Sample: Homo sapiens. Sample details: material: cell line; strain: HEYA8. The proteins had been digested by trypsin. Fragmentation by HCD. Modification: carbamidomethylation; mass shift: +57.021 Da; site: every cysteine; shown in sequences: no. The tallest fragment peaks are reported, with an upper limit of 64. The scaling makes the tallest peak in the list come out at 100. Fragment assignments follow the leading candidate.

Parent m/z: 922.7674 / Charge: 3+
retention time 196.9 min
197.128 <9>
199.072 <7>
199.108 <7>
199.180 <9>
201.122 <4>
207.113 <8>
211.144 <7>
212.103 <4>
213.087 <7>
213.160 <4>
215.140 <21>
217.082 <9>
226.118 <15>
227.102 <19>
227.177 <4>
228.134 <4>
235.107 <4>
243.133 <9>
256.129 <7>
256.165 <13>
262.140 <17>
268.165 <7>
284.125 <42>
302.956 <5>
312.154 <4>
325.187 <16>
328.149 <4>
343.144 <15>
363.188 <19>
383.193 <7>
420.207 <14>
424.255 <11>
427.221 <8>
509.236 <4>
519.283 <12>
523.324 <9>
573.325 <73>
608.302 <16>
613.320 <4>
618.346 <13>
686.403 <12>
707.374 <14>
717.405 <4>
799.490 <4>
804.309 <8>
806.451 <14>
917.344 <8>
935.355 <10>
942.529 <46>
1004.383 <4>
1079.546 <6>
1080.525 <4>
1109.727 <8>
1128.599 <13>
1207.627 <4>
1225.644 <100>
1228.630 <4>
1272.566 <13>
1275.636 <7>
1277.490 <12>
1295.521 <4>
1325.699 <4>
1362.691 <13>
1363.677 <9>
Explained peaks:
mz,ion
197.128,internal VP
199.072,internal SE-H2O
199.108,internal EP-CO
201.122,internal IS
207.113,internal SF-CO
215.140,a(2)
217.082,internal SE
226.118,internal PQ
227.102,internal EP
228.134,internal QV
235.107,internal SF
243.133,b(2)
256.165,internal VVG
262.140,y(2)
284.125,internal PGE
312.154,b(3)-H2O
325.187,internal PQV
363.188,y(3)
383.193,internal VPGE
420.207,y(4)
424.255,internal PQVV
509.236,internal PGEPQ
519.283,y(5)
523.324,internal PQVVV
608.302,internal PGEPQV
613.320,y(12)++
618.346,y(6)
717.405,y(7)
804.309,b(7)
917.344,b(8)-H2O
935.355,b(8)
942.529,y(9)
1128.599,y(11)
1207.627,y(12)-H2O
1225.644,y(12)
1277.490,b(11)-H2O
1295.521,b(11)
Matches:
#1 EISEGCQMCLSFVPGEPQVVVGTDK (99%)
Error: +3.4 ppm
Explained intensity: 66%
Backbone bonds with an ion: 13 of 24
Precursor neutral mass: 2765.280 Da
Residues whose order the peaks leave open: E1-I2, S3-Q7, C9-S11, F12-V13, G15-E16, P17-Q18, D24-K25